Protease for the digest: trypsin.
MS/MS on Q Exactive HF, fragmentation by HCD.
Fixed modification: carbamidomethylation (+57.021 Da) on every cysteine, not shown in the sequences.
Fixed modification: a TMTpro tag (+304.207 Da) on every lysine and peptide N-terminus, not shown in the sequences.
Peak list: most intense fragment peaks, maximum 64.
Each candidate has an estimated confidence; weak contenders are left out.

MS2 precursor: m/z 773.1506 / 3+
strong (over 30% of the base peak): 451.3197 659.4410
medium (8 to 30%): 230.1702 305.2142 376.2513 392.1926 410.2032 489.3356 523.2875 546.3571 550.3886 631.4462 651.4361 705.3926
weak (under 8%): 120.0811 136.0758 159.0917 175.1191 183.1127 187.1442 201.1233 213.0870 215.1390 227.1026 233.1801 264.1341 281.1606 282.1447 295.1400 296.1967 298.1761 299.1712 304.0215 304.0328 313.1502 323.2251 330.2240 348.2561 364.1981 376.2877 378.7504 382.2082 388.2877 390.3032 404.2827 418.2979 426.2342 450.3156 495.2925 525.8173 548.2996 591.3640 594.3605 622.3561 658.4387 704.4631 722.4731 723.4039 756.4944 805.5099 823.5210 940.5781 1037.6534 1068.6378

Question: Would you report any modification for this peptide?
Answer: None to report.

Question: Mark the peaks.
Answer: internal VT-H2O 183.1127, internal TI-CO 187.1442, internal VT 201.1233, internal TI 215.1390, internal PPS-H2O 264.1341, internal PPS 282.1447, internal PSQ-H2O 295.1400, cleaved tag 305.2142, internal PSQ 313.1502, a1 348.2561, b1 376.2513, internal PPSQ 410.2032, internal PSQI 426.2342, y1 451.3197, b2 489.3356, internal PPSQI 523.2875, b3 546.3571, y2 550.3886, y14^3 591.3640, internal PPSQIV 622.3561, a4 631.4462, y3 651.4361, b4 659.4410, y4-H2O 704.4631, y4 722.4731, b5 756.4944, y5-H2O 805.5099, y5 823.5210, b7 940.5781, y7 1037.6534, b8 1068.6378

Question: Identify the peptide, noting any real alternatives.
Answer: AIGLPPSQIVTITATVK
ID confidence: 99%